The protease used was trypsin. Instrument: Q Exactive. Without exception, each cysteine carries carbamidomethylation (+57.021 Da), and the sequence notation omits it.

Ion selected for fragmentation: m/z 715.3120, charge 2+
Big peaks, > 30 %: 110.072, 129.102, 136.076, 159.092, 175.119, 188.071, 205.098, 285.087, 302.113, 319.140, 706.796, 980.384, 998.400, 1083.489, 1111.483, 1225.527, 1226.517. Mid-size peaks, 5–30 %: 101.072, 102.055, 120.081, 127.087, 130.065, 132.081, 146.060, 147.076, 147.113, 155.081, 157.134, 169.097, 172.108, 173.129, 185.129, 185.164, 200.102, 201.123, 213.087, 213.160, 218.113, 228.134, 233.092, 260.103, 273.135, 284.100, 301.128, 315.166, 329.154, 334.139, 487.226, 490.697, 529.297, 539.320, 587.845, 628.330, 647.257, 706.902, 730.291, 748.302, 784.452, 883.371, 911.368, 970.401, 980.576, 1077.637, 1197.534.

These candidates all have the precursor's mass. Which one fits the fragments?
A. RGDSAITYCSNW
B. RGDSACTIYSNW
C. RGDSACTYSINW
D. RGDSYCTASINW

Pick C, RGDSACTYSINW.

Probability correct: 0.99
Ion assignments:
  136.08 immonium Y
  159.09 immonium W
  173.13 int(SI-CO)
  201.12 int(SI)
  205.10 y1
  228.13 int(IN)
  301.13 y2-H2O
  302.11 y2-NH3
  315.17 int(SIN)
  319.14 y2
  329.15 b3
  487.23 b5
  490.70 b9-H2O²⁺
  647.26 b6
  706.80 parent-NH3²⁺
  730.29 b7-H2O
  748.30 b7
  883.37 a8
  911.37 b8
  970.40 a9
  980.38 b9-H2O
  998.40 b9
  1083.49 a10
  1111.48 b10
  1197.53 a11
  1225.53 b11